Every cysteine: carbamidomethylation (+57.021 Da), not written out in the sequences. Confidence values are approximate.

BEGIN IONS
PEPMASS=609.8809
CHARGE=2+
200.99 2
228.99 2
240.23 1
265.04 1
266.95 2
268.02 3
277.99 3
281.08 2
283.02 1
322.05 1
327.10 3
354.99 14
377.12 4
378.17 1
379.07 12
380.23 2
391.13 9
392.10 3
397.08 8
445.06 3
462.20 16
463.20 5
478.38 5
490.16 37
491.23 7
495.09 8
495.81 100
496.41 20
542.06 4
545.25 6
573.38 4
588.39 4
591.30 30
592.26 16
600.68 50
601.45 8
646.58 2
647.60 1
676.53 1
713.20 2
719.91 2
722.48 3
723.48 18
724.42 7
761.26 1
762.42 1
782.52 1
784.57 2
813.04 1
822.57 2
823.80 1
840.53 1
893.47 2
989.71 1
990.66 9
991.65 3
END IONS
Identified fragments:
723.48: y6
990.66: y9
495.81: y9^2+
397.08: b4
496.41: b5
722.48: b7
379.07: b4-H2O
478.38: b5-H2O
200.99: a2
600.68: precursor-H2O^2+
380.23: b4-H2O isotope
724.42: y6 isotope
991.65: y9 isotope
Plausible peptides: {"EVPAVPETLK(+4)K(+4)": 0.99}
Modifications: a SILAC label on K10 and a SILAC label on K11; Precursor error: +0.1 ppm; Explained intensity: 52%; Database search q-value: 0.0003; Protein: Large ribosomal subunit protein uL30 (RPL7, P18124); Protein positions: 10-20; Organism: Homo sapiens; Observed mass: 1217.747 Da; Stretches of unproven order: E1-V2, P3-A4, P6-E7, T8-K11

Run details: Sample organism: Homo sapiens. SILAC (light/medium/heavy) GFP-Trap IP, SDS-PAGE, ten gel slices, in-gel trypsin digestion, nanoLC on LTQ Orbitrap Elite, CID in ion trap. Protease for the digest: trypsin. Mass spectrometer used: LTQ Orbitrap Elite. Fragment masses are of low resolution, good to about 0.5 m/z.